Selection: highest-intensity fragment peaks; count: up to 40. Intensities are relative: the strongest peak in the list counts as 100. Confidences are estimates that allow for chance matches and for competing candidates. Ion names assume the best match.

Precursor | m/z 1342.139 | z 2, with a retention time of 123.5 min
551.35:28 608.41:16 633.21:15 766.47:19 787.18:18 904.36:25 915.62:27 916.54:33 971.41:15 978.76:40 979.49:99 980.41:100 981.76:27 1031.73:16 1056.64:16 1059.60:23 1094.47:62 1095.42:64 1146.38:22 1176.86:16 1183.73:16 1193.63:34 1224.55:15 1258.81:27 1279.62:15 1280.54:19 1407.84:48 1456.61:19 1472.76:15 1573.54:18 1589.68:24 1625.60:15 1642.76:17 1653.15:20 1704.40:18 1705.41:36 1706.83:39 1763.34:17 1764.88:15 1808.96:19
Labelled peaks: 979.49 -> y8, 1094.47 -> y9, 1407.84 -> y12, 1193.63 -> y10, 551.35 -> y4, 904.36 -> b8-NH3, 1589.68 -> b15, 1146.38 -> b11-NH3 or y21²⁺, 1472.76 -> b14-H2O
Rank 1: YTQGVDEQGNAIDVVDPM(ox)LAEFQK
Certainty: 0.90
Next best: -
Modifications: oxidation on M18; Formula: C116H179N29O42S; Cleavages seen: 5 of 23; Order taken from the database: Y1-I12, D13-V14, P17-A20, E21-K24

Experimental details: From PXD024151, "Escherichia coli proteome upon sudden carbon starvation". Sample from Escherichia coli. Sample conditions: material: cells. enzyme=trypsin. Acquisition details: instrument LTQ Orbitrap Elite, fragmentation CID. Fragments were measured at unit resolution, so match them within 0.5 m/z.